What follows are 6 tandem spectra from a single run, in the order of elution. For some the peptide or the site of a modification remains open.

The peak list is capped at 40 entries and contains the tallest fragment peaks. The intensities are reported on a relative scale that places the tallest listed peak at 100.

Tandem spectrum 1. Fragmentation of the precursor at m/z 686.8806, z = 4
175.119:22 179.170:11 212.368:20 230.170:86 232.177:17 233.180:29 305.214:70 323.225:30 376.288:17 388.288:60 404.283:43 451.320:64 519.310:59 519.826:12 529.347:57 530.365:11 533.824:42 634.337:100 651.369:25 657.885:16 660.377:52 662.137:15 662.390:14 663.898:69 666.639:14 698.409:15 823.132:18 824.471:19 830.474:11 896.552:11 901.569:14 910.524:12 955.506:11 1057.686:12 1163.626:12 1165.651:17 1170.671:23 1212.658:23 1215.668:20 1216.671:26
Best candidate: [TMTpro]-VDDK[TMTpro]PSS[Phospho]PGDSSK[TMTpro]K[TMTpro] isolated at M+1
Estimated probability: 90%
Could also be: -
Bonds covered: 7 of 13
Source protein: Chromobox protein homolog 8 (Cbx8, Q9QXV1)
Residues: 158-171
Order not shown by the fragments: P5-S7, P8-D10, S11-K13
Fragment ions:
- tag ion, 305.214
- a1, 376.288
- b1, 404.283
- y1, 451.320
- b2, 519.310
- y4^2, 529.347
- int. K[TMTpro]P, 530.365
- b4^2, 533.824
- b3, 634.337
- b7-H3PO4^2, 660.377
- precursor-H3PO4^4, 662.137
- precursor-H3PO4^4 isotope, 662.390
- y7^2, 663.898
- y8-H3PO4^2, 698.409
- y4, 1057.686

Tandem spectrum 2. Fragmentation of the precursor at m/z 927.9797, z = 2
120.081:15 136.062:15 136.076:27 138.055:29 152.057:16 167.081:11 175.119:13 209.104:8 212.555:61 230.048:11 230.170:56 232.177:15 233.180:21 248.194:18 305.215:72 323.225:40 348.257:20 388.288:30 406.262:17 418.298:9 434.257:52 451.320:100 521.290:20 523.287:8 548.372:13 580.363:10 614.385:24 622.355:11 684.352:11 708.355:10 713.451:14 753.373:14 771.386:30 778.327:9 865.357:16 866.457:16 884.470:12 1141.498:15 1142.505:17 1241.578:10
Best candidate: [TMTpro]-ESYSIY[Phospho]IYK[TMTpro] isolated at M+1
Estimated probability: 85%
Could also be: something else (prob. 15%)
Bonds covered: 7 of 8
Source protein: Histone H2B type 1-A (H2bc1, P70696)
Residues: 37-45
Order not shown by the fragments: Y6-I7
Fragment ions:
- immonium Y, 136.076
- tag ion, 305.215
- a1, 406.262
- b1, 434.257
- y1, 451.320
- b2, 521.290
- y2, 614.385
- b3, 684.352
- b4-H2O, 753.373
- b4, 771.386
- b5-H2O, 866.457
- b5, 884.470

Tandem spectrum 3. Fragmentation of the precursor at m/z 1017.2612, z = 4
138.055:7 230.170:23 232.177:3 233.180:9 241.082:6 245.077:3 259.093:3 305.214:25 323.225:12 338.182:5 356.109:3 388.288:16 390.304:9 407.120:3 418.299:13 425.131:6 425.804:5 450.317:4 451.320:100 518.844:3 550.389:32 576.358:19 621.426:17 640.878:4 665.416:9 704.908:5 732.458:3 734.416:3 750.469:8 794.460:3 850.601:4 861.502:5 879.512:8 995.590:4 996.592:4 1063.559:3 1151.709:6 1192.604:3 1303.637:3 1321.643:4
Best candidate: [TMTpro]-IK[TMTpro]WDEQTSNTK[TMTpro]GDDDEES[Phospho]DEEAVK[TMTpro] isolated at M+1
Estimated probability: 80%
Could also be: [TMTpro]-IK[TMTpro]WDEQTS[Phospho]NTK[TMTpro]GDDDEESDEEAVK[TMTpro] isolated at M+1 (prob. 10%); [TMTpro]-IK[TMTpro]WDEQTSNT[Phospho]K[TMTpro]GDDDEESDEEAVK[TMTpro] isolated at M+1 (prob. 5%); [TMTpro]-IK[TMTpro]WDEQT[Phospho]SNTK[TMTpro]GDDDEESDEEAVK[TMTpro] isolated at M+1 (prob. 5%)
Same sequence; the site is what is uncertain.
Source protein: U4/U6 small nuclear ribonucleoprotein Prp3 (Prpf3, Q922U1)
Residues: 602-625
Fragment ions under the best match:
- int. EE-H2O, 241.082
- int. DE, 245.077
- int. EE, 259.093
- tag ion, 305.214
- a1, 390.304
- b1, 418.299
- b2^2, 425.804
- y1, 451.320
- b3^2, 518.844
- y2, 550.389
- b4^2, 576.358
- y3, 621.426
- b5^2, 640.878
- b6^2, 704.908
- y4-H2O, 732.458
- int. K[TMTpro]WD, 734.416
- y4, 750.469
- b2, 850.601
- y5-H2O, 861.502
- y5, 879.512
- y7-H3PO4, 1063.559
- b4, 1151.709
- y8-H3PO4, 1192.604
- y9-H3PO4, 1321.643

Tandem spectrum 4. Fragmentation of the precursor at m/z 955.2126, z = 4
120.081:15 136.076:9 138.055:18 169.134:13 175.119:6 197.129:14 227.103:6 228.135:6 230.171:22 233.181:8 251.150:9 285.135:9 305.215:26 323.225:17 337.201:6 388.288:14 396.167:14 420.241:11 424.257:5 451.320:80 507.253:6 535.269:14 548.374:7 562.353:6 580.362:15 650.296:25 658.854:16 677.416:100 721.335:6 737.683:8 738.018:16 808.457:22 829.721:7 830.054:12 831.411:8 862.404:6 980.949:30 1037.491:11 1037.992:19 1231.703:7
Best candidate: [TMTpro]-DDDAYK[TMTpro]TEDS[Phospho]DDIHFEPVVQMPEK[TMTpro] isolated at M+2
Estimated probability: 90%
Could also be: [TMTpro]-DDDAYK[TMTpro]T[Phospho]EDSDDIHFEPVVQMPEK[TMTpro] isolated at M+2 (prob. 5%)
Same sequence; the site is what is uncertain.
Bonds covered: 11 of 23
Source protein: E3 SUMO-protein ligase RanBP2 (Ranbp2, Q9ERU9)
Residues: 1836-1859
Order not shown by the fragments: Y5-K6, T7-D9, S10-E16, P17-Q20
Fragment ions under the best match:
- immonium F, 120.081
- immonium Y, 136.076
- int. PV-CO, 169.134
- int. PV, 197.129
- int. EP, 227.103
- int. VQ, 228.135
- int. IH, 251.150
- int. HF, 285.135
- tag ion, 305.215
- b1, 420.241
- int. PVVQ, 424.257
- y1, 451.320
- b2, 535.269
- y2-H2O, 562.353
- y2, 580.362
- b3, 650.296
- b6^2, 658.854
- y3, 677.416
- b4, 721.335
- y4, 808.457
- b9^2, 831.411
- b12-H3PO4^2, 980.949
- b13-H3PO4^2, 1037.491
- b13-H3PO4^2 isotope, 1037.992
- y8, 1231.703

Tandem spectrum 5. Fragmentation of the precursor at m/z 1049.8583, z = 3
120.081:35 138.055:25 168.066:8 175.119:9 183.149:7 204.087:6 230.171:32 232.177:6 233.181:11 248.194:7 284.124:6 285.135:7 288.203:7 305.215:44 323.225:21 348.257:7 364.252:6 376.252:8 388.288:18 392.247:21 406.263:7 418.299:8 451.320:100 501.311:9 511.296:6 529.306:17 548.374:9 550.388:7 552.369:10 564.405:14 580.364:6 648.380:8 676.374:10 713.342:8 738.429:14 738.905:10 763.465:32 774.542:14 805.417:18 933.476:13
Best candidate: [TMTpro]-SHFEQWGTLTDC[Carbamidomethyl]VVM[Oxidation]RDPNTK[TMTpro] isolated at M+2
Estimated probability: 75%
Could also be: [TMTpro]-SHFEQ[Deamidated]WGTLTDC[Carbamidomethyl]VVM[Oxidation]RDPNTK[TMTpro] isolated at M+1 (prob. 10%); something else (prob. 15%)
Deamidation and a 13C precursor both add about 1 Da.
Source protein: Heterogeneous nuclear ribonucleoprotein A1 (Hnrnpa1, P49312)
Residues: 32-52
Fragment ions under the best match:
- immonium F, 120.081
- int. HF, 285.135
- tag ion, 305.215
- a1, 364.252
- b1, 392.247
- y1, 451.320
- a2, 501.311
- b2-H2O, 511.296
- b2, 529.306
- y2, 552.369
- a3, 648.380
- b3, 676.374
- y4, 763.465
- b4, 805.417
- b5, 933.476

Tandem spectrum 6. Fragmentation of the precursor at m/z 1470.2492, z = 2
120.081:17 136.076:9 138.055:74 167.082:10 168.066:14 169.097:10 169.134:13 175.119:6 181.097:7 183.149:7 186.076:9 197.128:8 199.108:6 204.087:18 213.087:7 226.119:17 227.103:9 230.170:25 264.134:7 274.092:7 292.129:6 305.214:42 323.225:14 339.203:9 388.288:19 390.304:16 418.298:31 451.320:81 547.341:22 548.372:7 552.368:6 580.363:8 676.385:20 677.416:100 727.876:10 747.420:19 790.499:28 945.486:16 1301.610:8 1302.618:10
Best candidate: [TMTpro]-IEEAM[Oxidation]DGSET[Phospho]PQLFTVLPEK[TMTpro] isolated at M+1
Estimated probability: 40%
Could also be: [TMTpro]-IEEAM[Oxidation]DGSETPQLFT[Phospho]VLPEK[TMTpro] isolated at M+1 (prob. 20%); [TMTpro]-IEEAM[Oxidation]DGS[Phospho]ETPQLFTVLPEK[TMTpro] isolated at M+1 (prob. 20%); something else (prob. 20%)
Same sequence; the site is what is uncertain.
Fragment ions under the best match:
- immonium F, 120.081
- int. PE-CO, 199.108
- int. PQ, 226.119
- int. PE, 227.103
- tag ion, 305.214
- int. PQL, 339.203
- a1, 390.304
- b1, 418.298
- y1, 451.320
- b2, 547.341
- y2, 580.363
- b3, 676.385
- y3, 677.416
- b4, 747.420
- y4, 790.499
- b6-CH4SO, 945.486

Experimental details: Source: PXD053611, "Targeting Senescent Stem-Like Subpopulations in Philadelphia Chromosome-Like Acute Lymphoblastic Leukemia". Organism of origin: Mus musculus. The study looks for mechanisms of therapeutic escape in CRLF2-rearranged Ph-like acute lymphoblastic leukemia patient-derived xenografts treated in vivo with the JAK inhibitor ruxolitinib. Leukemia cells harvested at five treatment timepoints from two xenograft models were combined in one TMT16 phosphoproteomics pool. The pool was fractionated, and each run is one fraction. Experimental condition: run type: fraction series; material: leukemia cells from xenograft; health: CRLF2-rearranged Ph-like B-cell acute lymphoblastic leukemia; treatment: ruxolitinib in vivo; extract: TiO2 phosphopeptide enrichment; mixed channels: ruxolitinib 0, 3, 7, 28, 56 days in two xenograft models; fraction: 20. The peptides result from digestion with trypsin. Spectra from Q Exactive HF, fragmentation method HCD.